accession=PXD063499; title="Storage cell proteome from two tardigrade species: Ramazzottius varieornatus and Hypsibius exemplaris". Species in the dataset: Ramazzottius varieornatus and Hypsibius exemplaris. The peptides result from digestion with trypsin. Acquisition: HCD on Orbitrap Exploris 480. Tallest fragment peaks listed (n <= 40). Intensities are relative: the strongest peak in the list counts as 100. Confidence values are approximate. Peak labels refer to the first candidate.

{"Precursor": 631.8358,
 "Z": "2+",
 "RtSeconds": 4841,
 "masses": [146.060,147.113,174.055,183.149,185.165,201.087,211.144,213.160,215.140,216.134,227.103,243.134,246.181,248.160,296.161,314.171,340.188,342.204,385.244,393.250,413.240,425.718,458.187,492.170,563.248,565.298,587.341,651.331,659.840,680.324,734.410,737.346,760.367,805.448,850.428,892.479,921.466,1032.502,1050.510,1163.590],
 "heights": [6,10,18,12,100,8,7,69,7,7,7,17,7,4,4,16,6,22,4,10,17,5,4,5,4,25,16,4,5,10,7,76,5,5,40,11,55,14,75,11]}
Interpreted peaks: 147.113: y1 +K | 246.181: y2 +V | 393.250: y3 +F | 565.298: y5 +GD | 680.324: y6 +D | 737.346: y7 +G | 850.428: y8 +L | 425.718: y8^2 | 921.466: y9 +A | 1050.510: y10 +E | 1163.590: y11 +L | 213.160: b2 +VL | 342.204: b3 +E | 413.240: b4 +A | 1032.502: y10-H2O | 185.165: a2 | 385.244: a4 | 201.087: internal-EA | 215.140: internal-LE-CO | 243.134: internal-LE | 296.161: internal-LEA-H2O | 314.171: internal-LEA
Peptide matches:
1. VLEALGDGDFVK [firm, 99%]
Modified residues: none; Theoretical neutral mass: 1261.6554 Da; Precursor mass error: +1.3 ppm; Intensity explained: 82%; Bond coverage: 10 of 11; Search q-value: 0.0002